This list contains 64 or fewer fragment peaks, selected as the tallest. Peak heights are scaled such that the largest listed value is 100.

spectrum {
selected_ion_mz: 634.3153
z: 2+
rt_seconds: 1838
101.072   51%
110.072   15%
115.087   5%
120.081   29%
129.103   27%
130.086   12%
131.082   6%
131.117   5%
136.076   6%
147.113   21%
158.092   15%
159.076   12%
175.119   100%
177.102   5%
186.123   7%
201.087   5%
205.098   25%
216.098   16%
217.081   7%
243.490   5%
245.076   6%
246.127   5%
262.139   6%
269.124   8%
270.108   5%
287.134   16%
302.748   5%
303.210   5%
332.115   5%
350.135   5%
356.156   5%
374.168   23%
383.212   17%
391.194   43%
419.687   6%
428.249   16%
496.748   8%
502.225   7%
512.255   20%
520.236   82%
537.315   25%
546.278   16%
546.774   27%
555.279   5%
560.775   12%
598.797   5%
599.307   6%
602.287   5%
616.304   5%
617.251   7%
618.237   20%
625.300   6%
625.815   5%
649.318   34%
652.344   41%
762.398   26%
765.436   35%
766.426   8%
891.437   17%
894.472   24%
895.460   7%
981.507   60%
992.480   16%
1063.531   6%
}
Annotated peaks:
| m/z | ion |
|---|---|
| 110.072 | immonium H |
| 120.081 | immonium F |
| 158.092 | y(1)-NH3 |
| 175.119 | y(1) |
| 177.102 | a(2) |
| 205.098 | b(2) |
| 383.212 | y(3) |
| 496.748 | y(8)²⁺ |
| 512.255 | y(4) |
| 560.775 | y(10)²⁺ |
| 625.300 | precursor-H2O²⁺ |
| 649.318 | y(5) |
| 762.398 | y(6) |
| 891.437 | y(7) |
| 992.480 | y(8) |
| 1063.531 | y(9) |
Possible identities:
- FGATEIHEAHR, very high, 99%
Modifications: none; Formula: C55H82N18O17; Precursor error: +4.3 ppm; Intensity explained: 32%; Bonds covered: 9 of 10

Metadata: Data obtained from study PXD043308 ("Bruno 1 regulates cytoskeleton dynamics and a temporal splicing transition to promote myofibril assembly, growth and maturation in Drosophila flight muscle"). The sample was obtained from Drosophila melanogaster. The sample: material: flight muscle. Proteins were proteolysed with trypsin. These are HCD spectra acquired on Q Exactive HF.